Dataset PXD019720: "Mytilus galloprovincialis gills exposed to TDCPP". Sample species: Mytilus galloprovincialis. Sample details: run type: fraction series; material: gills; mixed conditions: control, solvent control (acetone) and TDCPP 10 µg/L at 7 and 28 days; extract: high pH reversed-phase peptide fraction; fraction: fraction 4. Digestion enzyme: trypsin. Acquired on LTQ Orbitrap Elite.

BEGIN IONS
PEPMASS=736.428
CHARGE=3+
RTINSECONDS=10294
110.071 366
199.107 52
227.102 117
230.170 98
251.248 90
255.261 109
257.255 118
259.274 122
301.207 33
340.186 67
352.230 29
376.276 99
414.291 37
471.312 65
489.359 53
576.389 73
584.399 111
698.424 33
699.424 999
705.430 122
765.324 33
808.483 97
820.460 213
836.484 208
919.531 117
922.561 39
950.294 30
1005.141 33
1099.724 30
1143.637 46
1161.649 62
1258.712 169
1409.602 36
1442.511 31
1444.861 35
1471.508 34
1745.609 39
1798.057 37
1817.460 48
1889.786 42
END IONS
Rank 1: (+229.16)-AIGIDHIPELVDESIK(+229.16)
Match confidence: firm, 99%
Theoretical neutral mass: 2206.2615 Da
Share of listed intensity explained: 77%
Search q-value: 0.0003
Source protein: Protein-L-isoaspartate O-methyltransferase (MGAL_10B071186, A0A8B6E3N1)
Location: 135-150
Order taken from the database: E9-L10
Fragment ions:
immonium H 110.07
internal PE-CO 199.11
internal PE 227.10
tag ion 230.17
b1 301.21
internal IPE 340.19
y1 376.28
b2 414.29
b3 471.31
y2 489.36
y3 576.39
b4 584.40
b5 699.42
y4 705.43
a6 808.48
y5 820.46
b6 836.48
y6 919.53
y8-H2O 1143.64
y8 1161.65
y9 1258.71